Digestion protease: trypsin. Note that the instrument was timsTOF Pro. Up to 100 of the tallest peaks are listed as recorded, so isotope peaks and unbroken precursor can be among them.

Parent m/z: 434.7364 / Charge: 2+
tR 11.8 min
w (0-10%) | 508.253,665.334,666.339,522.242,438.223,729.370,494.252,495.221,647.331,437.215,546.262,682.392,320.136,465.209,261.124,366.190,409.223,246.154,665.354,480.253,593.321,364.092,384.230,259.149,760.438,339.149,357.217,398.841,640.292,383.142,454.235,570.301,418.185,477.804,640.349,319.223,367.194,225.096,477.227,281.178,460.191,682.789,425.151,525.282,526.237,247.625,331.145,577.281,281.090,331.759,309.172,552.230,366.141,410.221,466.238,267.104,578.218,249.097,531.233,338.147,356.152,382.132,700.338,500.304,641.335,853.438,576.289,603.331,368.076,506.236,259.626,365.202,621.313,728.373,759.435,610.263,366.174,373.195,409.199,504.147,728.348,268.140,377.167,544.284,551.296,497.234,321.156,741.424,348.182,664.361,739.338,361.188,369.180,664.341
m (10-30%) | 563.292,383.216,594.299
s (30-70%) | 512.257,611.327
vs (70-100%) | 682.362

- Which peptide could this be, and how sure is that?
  {"SVAVEHAR": "99%"}

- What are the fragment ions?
  y2 = 246.154, y3 = 383.216, y4 = 512.257, y5 = 611.327, y6 = 682.362, b4 = 357.217, y3-H2O = 365.202, y3-NH3 = 366.190, y4-H2O = 494.252, y4-H2O 2+ = 247.625, y5-H2O = 593.321, y5-NH3 = 594.299, y6-NH3 = 665.334, int. EHA-H2O = 320.136, int. EHA = 338.147, int. AVEH = 437.215, y6-NH3 isotope = 666.339

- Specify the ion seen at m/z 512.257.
  Ion y4 is the peak at m/z 512.257: the last 4 residues (EHAR), charge 1+.

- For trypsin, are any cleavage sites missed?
  None were missed.

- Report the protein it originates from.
  D-xylose 1-dehydrogenase (CCNA_03491, A0A0H3CF30), residues 178 to 185.